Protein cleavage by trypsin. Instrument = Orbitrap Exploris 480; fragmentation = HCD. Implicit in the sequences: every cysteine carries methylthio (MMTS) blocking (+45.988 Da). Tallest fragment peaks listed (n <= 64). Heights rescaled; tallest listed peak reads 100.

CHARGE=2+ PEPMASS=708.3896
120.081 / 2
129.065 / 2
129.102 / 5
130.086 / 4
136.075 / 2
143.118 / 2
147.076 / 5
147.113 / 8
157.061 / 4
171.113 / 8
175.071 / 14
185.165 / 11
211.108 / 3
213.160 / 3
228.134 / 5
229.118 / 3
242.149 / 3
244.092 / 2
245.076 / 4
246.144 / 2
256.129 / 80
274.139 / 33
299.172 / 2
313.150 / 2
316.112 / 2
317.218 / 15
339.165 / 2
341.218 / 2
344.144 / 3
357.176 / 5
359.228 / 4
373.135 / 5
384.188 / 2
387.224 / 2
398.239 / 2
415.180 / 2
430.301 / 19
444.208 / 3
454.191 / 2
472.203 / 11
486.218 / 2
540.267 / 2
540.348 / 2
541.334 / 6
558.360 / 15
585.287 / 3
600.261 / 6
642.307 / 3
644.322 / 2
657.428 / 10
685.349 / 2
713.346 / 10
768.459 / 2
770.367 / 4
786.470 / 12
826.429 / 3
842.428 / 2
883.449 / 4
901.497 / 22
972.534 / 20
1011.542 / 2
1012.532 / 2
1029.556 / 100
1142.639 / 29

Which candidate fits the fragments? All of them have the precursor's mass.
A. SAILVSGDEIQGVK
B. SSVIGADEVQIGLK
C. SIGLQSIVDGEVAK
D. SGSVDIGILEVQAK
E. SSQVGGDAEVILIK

B, peptide SSVIGADEVQIGLK.

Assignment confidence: 0.99
What each peak is: 129.07 = internal GA; 129.10 = y1-H2O; 130.09 = y1-NH3; 143.12 = internal IG-CO; 147.08 = a2; 147.11 = y1; 157.06 = b2-H2O; 171.11 = internal IG; 175.07 = b2; 185.17 = internal VI-CO; 211.11 = internal EV-H2O; 213.16 = internal VI; 228.13 = internal VQ; 229.12 = internal EV; 242.15 = internal QI; 244.09 = internal GAD; 245.08 = internal DE; 246.14 = a3; 256.13 = b3-H2O; 274.14 = b3; 299.17 = internal QIG; 316.11 = internal ADE; 317.22 = y3; 339.17 = internal EVQ-H2O; 341.22 = internal VQI; 344.14 = internal DEV; 357.18 = internal EVQ; 359.23 = a4; 373.14 = internal GADE; 387.22 = b4; 398.24 = internal VQIG; 415.18 = internal ADEV; 430.30 = y4; 472.20 = internal DEVQ; 541.33 = y5-NH3; 558.36 = y5; 657.43 = y6; 768.46 = y7-H2O; 786.47 = y7; 901.50 = y8; 972.53 = y9; 1011.54 = y10-H2O; 1012.53 = y10-NH3; 1029.56 = y10; 1142.64 = y11